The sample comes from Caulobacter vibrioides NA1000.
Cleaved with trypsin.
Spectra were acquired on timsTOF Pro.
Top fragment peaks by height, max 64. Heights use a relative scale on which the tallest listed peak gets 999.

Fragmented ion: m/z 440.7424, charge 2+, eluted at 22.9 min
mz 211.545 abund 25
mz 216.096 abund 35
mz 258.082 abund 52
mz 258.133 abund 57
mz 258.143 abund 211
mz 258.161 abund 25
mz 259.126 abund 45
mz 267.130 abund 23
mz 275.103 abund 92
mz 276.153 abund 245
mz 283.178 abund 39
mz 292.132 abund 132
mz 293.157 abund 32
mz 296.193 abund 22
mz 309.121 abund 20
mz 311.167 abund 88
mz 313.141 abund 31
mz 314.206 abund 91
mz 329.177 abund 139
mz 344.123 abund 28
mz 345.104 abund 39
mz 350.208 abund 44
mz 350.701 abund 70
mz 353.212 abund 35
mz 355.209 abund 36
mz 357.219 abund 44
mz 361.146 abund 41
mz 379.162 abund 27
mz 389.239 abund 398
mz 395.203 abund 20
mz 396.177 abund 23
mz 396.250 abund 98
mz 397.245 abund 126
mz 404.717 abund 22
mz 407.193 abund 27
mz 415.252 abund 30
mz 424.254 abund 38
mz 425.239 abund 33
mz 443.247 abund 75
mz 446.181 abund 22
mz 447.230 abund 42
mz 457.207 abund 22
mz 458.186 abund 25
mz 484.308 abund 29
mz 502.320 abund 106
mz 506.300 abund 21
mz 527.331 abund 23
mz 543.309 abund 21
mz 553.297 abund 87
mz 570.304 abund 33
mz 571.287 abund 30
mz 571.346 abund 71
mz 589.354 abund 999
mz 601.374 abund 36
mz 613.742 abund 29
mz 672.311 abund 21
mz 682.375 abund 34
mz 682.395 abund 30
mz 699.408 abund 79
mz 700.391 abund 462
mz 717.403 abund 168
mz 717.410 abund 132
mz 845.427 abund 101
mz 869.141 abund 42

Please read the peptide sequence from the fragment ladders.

A precursor at m/z 440.7424 with charge 2+ means a neutral mass of 879.470 Da.

y series, C-terminal end first, starting from the mass of water plus a proton (19.018):
y2 276.153: +257.135 = tentatively A + W, or E + K, or R + T, order unknown
y3 389.239: +113.086 = L/I
y4 502.320: +113.081 = L/I
y5 589.354: +87.034 = S
y6 717.410: +128.056 = Q
Beyond the last y ion, up to the whole peptide (MH+): 163.07 = Y

b series from the N-terminal end, starting value H+ (1.007):
b2 292.132: +291.125 = tentatively Q + Y, order unknown
b3 379.162: +87.030 = S

Partial sequence: YQSLL[257.135 Da]. L stands for leucine or isoleucine, which have the same mass.

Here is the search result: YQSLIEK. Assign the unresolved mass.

EK accounts for the 257.135 gap (calc. 257.138).
Calculated mass 879.470 Da; observed 879.470 Da.

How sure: 99%
Identified fragments: internal QS (216.096); y2-H2O (258.143); y2-NH3 (259.126); b2-NH3 (275.103); y2 (276.153); b2 (292.132); internal SLI (314.206); y6-H2O++ (350.208); y6-NH3++ (350.701); b3-H2O (361.146); b3 (379.162); y3 (389.239); internal SLIE (443.247); y4-H2O (484.308); y4 (502.320); y5-H2O (571.346); y5 (589.354); y6-H2O (699.408); y6-NH3 (700.391); y6 (717.410)